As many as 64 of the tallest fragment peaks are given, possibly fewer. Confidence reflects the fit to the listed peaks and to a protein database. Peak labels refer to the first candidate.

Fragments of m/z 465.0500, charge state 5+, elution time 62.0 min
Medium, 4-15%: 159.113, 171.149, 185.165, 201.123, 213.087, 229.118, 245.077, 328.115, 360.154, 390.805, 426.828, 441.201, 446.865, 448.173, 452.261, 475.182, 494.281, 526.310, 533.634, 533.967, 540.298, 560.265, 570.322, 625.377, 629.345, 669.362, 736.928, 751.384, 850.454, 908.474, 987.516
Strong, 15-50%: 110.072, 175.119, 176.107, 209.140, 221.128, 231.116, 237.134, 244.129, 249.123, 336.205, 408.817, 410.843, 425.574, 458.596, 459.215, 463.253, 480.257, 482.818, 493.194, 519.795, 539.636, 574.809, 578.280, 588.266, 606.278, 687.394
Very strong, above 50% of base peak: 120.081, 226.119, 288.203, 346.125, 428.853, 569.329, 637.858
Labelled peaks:
y1 +R	175.119
y2 +L	288.203
y7++	463.253
y8++ +L	519.795
y9++ +V	569.329
y10++ +H	637.858
y10+++	425.574
y11++ +V	687.394
y11+++	458.596
y12++ +V	736.928
y14+++ +GS	539.636
b2 +FT	249.123
b4 +ED	493.194
b5 +L	606.278
y7-NH3	908.474
y10-NH3++	629.345
b2-H2O	231.116
b3-H2O	360.154
b4-H2O	475.182
b5-H2O	588.266
a2	221.128
a5	578.280
internal-LS	201.123
internal-VH-CO	209.140
internal-VGS-H2O	226.119
internal-DL	229.118
internal-VH	237.134
internal-VGS	244.129
internal-ED	245.077
internal-TED-H2O	328.115
internal-VVH	336.205
internal-TED	346.125
internal-LSHR	494.281
H immonium	110.072
F immonium	120.081
Top candidate: FTEDLVGSVVHVLSHRQELR
Confidence: very likely
PTMs: none | Elemental formula: C102H165N31O31 | Precursor mass error: -6.5 ppm | Share of listed intensity explained: 74% | Backbone bonds with an ion: 12 of 19 | Protein's organism: Homo sapiens | Observed mass: 2320.214 Da | Stretches of unproven order: F1-T2, E3-D4, G7-S8, S14-E18

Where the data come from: Organism(s): Homo sapiens. Digestion of the proteins employed trypsin. Fragmentation technique: HCD.